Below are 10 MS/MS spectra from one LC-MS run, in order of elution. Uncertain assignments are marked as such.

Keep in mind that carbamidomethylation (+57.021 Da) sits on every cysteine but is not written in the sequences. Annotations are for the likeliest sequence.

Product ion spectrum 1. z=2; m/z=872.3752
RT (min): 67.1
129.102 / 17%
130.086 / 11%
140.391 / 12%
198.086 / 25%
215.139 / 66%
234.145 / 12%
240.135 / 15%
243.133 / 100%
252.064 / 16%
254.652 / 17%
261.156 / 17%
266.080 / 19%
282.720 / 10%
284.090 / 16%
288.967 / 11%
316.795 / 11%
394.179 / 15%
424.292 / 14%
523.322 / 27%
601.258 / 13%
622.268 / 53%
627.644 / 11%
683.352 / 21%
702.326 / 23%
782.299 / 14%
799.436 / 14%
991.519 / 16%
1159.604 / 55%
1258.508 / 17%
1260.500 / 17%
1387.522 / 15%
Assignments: no assignments
Interpretation: unidentified

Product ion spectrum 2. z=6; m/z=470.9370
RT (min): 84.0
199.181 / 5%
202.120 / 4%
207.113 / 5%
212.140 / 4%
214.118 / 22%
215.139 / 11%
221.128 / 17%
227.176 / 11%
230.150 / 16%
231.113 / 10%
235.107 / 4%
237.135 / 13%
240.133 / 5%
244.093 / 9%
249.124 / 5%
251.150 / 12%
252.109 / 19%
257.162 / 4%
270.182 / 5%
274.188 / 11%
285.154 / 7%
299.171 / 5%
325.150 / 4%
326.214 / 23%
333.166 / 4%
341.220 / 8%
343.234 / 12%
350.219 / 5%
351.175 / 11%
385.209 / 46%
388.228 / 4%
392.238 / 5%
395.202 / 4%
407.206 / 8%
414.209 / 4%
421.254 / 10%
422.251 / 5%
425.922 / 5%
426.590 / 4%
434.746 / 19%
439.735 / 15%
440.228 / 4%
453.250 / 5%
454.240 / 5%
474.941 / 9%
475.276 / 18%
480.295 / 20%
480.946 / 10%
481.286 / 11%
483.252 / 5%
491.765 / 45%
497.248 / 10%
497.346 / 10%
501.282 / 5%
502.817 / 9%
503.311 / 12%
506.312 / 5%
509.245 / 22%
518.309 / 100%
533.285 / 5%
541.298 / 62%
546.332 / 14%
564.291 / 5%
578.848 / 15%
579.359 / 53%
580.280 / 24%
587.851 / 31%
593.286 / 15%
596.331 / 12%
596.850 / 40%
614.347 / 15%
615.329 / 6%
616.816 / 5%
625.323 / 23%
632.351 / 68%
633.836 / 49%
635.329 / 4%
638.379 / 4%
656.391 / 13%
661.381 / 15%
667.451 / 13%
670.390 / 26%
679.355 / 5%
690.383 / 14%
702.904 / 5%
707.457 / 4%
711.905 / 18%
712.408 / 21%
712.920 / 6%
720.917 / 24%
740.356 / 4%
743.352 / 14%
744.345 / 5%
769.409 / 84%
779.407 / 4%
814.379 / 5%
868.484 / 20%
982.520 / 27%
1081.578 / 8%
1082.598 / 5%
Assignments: no assignments
Interpretation: no confident match

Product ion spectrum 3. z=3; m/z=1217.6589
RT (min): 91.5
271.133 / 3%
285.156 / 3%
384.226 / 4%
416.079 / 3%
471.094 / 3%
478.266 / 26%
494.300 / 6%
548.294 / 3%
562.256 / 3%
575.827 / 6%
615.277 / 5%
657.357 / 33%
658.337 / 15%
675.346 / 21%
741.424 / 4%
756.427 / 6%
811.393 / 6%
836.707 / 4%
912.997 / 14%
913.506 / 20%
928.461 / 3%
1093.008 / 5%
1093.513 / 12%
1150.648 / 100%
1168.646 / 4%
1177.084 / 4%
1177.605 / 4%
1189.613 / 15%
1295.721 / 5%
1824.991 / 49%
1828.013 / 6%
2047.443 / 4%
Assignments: no assignments
Interpretation: unidentified

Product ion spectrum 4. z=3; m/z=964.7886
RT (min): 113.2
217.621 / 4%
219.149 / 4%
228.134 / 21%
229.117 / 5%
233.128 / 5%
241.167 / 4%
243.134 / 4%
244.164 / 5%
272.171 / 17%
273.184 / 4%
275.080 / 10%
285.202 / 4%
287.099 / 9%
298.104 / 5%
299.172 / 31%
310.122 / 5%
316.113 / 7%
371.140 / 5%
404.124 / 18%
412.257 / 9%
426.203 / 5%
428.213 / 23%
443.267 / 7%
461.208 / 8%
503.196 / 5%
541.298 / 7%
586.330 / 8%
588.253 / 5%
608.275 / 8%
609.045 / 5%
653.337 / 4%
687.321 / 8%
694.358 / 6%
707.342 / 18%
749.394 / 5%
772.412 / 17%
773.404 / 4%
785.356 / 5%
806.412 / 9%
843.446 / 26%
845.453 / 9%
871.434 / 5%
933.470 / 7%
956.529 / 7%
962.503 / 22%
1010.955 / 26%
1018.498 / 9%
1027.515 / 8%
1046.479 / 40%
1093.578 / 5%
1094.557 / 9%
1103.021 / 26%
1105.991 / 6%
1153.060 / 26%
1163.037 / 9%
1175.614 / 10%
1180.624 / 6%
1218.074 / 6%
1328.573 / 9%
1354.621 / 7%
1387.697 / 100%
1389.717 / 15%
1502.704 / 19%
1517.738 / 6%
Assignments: no assignments
Interpretation: unidentified

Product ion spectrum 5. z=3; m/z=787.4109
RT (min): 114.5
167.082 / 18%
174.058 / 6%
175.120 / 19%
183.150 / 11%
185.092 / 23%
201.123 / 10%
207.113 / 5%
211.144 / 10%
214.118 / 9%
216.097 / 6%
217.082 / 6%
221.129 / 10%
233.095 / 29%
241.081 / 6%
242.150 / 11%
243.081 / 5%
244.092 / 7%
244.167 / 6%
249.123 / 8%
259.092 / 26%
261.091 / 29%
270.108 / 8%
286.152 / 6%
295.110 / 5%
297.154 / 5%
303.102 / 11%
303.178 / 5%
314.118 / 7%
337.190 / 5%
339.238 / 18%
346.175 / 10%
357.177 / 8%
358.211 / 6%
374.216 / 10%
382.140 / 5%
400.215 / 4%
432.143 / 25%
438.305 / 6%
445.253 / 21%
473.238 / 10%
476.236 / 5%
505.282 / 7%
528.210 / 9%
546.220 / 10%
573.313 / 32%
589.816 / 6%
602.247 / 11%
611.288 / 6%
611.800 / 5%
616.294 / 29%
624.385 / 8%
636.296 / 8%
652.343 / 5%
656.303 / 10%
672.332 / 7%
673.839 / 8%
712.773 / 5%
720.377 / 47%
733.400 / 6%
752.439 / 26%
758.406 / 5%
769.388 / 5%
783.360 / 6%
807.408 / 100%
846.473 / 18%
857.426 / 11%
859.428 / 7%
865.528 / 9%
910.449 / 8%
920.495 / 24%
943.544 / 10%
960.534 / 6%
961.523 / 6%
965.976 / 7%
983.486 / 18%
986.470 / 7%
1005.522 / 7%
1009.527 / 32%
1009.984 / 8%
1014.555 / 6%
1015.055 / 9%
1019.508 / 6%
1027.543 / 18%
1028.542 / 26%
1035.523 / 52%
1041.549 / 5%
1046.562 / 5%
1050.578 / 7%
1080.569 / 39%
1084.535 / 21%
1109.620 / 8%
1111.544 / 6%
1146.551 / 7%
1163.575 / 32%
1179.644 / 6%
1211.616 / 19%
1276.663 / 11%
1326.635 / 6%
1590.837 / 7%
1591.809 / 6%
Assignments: no assignments
Interpretation: not identified

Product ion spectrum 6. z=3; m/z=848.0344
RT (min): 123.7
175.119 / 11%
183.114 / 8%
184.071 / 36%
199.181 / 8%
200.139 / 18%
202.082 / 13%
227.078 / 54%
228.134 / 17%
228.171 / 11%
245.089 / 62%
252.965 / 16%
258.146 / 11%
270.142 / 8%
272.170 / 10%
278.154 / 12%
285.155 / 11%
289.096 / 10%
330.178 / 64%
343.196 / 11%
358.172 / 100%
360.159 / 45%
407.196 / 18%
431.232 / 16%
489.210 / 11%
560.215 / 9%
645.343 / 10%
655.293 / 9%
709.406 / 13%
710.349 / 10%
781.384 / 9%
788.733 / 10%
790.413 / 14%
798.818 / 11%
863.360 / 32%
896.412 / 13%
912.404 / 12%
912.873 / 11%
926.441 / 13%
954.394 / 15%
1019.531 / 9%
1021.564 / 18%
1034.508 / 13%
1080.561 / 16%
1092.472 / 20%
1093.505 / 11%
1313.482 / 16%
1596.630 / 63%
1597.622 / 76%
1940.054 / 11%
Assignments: no assignments
Interpretation: not identified

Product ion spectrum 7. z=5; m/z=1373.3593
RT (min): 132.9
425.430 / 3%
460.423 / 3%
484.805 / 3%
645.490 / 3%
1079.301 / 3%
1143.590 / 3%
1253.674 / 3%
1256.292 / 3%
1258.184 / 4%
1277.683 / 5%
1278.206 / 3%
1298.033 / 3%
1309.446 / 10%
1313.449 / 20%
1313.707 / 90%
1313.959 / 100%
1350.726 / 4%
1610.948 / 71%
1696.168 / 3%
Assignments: no assignments
Interpretation: no confident match

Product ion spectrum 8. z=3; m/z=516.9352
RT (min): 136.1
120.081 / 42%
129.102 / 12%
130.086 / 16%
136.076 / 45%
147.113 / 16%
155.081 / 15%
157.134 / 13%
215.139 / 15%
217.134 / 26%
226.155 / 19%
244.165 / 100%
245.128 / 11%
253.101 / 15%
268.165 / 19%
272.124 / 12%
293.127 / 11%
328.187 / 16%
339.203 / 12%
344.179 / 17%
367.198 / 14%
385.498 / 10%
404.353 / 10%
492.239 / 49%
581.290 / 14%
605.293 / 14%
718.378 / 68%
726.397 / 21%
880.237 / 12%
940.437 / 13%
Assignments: no assignments
Interpretation: no reliable match

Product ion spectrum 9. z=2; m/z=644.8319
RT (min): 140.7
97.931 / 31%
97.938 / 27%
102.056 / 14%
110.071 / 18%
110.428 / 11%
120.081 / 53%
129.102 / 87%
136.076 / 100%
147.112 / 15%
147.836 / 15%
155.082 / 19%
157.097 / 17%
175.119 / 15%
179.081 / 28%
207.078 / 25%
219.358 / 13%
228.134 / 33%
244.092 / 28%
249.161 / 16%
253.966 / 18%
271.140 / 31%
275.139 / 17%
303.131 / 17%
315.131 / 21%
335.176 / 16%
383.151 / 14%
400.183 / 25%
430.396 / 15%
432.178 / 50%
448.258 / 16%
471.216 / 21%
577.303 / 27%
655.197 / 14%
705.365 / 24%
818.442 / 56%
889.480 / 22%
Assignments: no assignments
Interpretation: unknown

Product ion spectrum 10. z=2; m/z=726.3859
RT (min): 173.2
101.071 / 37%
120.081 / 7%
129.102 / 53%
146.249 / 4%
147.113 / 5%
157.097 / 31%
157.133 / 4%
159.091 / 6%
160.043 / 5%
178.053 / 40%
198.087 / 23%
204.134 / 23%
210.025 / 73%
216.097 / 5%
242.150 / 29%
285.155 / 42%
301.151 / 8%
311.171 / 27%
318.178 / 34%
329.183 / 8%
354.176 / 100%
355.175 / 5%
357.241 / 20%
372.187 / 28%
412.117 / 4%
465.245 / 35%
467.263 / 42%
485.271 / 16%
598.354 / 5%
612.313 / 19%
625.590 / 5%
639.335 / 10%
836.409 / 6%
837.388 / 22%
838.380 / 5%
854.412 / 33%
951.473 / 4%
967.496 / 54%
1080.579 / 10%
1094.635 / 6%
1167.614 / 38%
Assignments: no assignments
Interpretation: unknown

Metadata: Species: Nematostella vectensis. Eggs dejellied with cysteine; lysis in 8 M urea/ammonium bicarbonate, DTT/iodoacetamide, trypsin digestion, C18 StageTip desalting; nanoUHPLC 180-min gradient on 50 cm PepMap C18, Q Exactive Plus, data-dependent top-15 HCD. Digestion: trypsin. The peptide ions were fragmented by HCD.